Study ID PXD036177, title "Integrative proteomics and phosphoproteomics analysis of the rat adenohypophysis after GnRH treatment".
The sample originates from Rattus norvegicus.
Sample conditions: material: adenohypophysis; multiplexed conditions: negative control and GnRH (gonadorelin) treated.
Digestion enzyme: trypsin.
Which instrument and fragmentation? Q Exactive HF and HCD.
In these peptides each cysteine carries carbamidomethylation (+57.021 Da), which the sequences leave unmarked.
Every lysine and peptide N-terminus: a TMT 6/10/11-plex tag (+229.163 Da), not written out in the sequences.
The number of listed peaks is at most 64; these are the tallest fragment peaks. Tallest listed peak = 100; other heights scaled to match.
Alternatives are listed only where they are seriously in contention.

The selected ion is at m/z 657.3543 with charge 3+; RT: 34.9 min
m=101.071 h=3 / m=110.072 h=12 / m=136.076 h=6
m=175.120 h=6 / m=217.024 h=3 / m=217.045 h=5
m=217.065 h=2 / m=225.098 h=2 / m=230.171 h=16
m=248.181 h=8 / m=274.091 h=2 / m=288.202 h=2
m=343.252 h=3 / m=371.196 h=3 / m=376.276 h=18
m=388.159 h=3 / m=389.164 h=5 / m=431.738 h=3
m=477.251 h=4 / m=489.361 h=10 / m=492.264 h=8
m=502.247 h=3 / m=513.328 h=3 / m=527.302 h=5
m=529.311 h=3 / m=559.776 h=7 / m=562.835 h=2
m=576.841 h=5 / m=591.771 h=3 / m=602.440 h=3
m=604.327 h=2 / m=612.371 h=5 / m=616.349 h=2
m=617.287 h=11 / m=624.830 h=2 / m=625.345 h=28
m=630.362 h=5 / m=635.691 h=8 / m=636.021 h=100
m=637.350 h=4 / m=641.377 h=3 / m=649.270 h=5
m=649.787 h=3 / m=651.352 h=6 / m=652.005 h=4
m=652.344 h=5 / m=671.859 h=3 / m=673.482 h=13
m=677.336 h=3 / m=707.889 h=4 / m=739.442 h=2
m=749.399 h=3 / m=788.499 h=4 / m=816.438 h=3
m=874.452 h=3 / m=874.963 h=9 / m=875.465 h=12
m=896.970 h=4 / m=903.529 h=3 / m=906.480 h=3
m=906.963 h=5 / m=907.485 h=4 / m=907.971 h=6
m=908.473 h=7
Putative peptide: FDANM[Oxidation]RSDDALLK (secure)
Modified residues: oxidation on M5 | Formula: C79[13C]8H142N20[15N]2O27S | Theoretical neutral mass: 1969.0345 Da | Explained intensity: 20% | Bond coverage: 8 of 12 | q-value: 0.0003 | From protein: Somatotropin (Gh1, P01244) | Residues: 170-182 | Protein's organism: Rattus norvegicus | Measured neutral mass: 1969.041 Da | Order taken from the database: F1-D2, A3-N4, M5-S7
Ions assigned: 376.276 y(1), 489.361 y(2), 602.440 y(3), 673.482 y(4), 788.499 y(5), 903.529 y(6), 492.264 b(2), 677.336 b(4), 591.771 b(8)++, 651.352 precursor-H2O+++, 230.171 intact tag